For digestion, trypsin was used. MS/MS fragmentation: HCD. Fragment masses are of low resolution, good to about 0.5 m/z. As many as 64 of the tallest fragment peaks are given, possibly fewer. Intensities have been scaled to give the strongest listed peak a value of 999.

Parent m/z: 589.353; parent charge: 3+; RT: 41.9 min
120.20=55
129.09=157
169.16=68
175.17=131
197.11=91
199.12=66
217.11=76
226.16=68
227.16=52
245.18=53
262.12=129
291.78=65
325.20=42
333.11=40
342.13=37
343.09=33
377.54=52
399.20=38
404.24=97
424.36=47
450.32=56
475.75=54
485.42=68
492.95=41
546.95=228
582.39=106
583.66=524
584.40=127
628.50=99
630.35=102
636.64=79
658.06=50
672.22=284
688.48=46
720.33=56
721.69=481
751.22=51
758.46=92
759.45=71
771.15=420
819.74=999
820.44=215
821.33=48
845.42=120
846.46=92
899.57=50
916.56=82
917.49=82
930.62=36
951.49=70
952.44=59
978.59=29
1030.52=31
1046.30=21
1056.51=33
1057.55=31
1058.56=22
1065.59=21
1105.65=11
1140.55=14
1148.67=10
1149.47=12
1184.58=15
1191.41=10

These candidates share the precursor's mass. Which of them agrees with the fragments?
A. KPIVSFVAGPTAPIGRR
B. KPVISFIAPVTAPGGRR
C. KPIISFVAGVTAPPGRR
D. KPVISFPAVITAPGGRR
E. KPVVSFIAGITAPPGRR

Pick E, KPVVSFIAGITAPPGRR. b and y ions with a match: 8 for A, 7 for B, 11 for C, 7 for D and 17 for E.

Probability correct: 99%
Fragment matches: 819.74 = y16++ | 583.66 = prec-H2O+++ | 721.69 = y14++ | 771.15 = y15++ | 672.22 = y13++ | 546.95 = y16+++ | 175.17 = y1 | 582.39 = y5 | 630.35 = a6 | 628.50 = y12++ | 485.42 = y4 | 226.16 = b2 | 291.78 = y5++ | 450.32 = b9++ | 120.20 = F immonium | 899.57 = b9 | 424.36 = b4 | 325.20 = b3 | 978.59 = y10-NH3